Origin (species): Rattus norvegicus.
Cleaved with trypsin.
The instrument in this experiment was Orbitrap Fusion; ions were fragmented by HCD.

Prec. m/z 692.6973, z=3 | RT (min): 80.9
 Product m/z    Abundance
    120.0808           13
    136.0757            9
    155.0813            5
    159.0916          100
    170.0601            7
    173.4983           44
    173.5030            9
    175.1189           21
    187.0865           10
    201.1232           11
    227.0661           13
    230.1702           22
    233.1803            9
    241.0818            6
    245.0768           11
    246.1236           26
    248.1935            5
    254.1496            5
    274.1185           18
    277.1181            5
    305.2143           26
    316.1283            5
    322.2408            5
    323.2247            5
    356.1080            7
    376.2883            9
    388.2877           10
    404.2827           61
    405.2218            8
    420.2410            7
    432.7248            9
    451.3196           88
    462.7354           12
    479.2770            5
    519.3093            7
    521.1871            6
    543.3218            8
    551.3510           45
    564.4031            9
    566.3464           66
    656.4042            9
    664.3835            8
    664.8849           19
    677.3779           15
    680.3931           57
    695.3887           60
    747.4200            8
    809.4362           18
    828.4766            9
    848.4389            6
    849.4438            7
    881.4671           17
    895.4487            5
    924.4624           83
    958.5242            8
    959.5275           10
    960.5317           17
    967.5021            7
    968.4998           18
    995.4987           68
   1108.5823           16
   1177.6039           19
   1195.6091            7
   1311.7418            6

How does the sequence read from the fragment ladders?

Converting the precursor at m/z 692.6973 (3+) to neutral mass gives 2075.070 Da.

In the y series, reading runs from the C-terminus and begins at water plus a proton (19.018):
y1 451.3196: +432.3018 = K(+304.21)
y2 566.3464: +115.0268 = D
y3 695.3887: +129.0423 = E
y4 881.4671: +186.0784 = W
y5 968.4998: +87.0327 = S
From: last y ion; to: whole peptide (MH+); difference: 1107.58 = a stretch of undetermined residues

b series | from N-terminus | start H+ (1.007):
b1 404.2827: +403.2754 = V with the terminal +304.21
b2 551.3510: +147.0683 = F
b3 680.3931: +129.0421 = E
b4 809.4362: +129.0431 = E
b5 924.4624: +115.0262 = D
b6 995.4987: +71.0363 = A
b7 1108.5823: +113.0836 = L/I
b8 1195.6091: +87.0268 = S

[TMTpro]-VFEEDALSWEDK[TMTpro] matches; calculated mass 2075.071 Da. The masses do not tell L from I, so that choice is not read from the ladders.

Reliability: 99%
Peak identities:
159.0916 → imm(W)
451.3196 → y1
924.4624 → b5
995.4987 → b6
566.3464 → y2
404.2827 → b1
695.3887 → y3
680.3931 → b3
551.3510 → b2
305.2143 → intact tag
246.1236 → int(SW-CO)
1177.6039 → b8-H2O
968.4998 → y5
274.1185 → int(SW)
809.4362 → b4
881.4671 → y4
1108.5823 → b7
677.3779 → y3-H2O
227.0661 → int(ED-H2O)
120.0808 → imm(F)
245.0768 → int(ED)
201.1232 → int(LS)
432.7248 → y4-NH3 2+
376.2883 → a1
1195.6091 → b8
967.5021 → a6
521.1871 → int(FEED)
277.1181 → int(FE)
316.1283 → int(WE)